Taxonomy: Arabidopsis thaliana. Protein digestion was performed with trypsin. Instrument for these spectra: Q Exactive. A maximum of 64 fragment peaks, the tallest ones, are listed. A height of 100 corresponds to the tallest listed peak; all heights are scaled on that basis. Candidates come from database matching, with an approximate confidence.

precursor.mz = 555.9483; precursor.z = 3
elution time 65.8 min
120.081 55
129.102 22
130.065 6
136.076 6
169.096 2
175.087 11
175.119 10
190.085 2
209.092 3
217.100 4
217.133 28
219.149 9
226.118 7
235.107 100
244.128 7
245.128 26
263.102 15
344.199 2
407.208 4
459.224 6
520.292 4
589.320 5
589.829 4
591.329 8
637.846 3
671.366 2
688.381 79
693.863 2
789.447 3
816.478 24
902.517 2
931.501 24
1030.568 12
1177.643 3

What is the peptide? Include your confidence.
- DFEPFVDKPALTMR (very high)

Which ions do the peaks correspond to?
imm. F (120.081), internal-PA (169.096), y1 (175.119), internal-PF-CO (217.133), a2 (235.107), internal-DK (244.128), internal-PF (245.128), b2 (263.102), internal-PFV (344.199), y3 (407.208), internal-PFVD (459.224), y4 (520.292), y10^2 (589.320), y5 (591.329), y11^2 (637.846), y6 (688.381), y12-NH3^2 (693.863), y7 (816.478), y8 (931.501), y9 (1030.568), y10 (1177.643)

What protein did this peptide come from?
(thale cress) hypothetical protein (AT9943_LOCUS3649, A0A7G2E0B7), residues 74 to 87; it is shared, with other genes numbering 4.

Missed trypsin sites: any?
None were missed.

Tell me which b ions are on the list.
b2.

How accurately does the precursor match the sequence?
Calculated m/z 555.9484 implies an error of -0.1 ppm.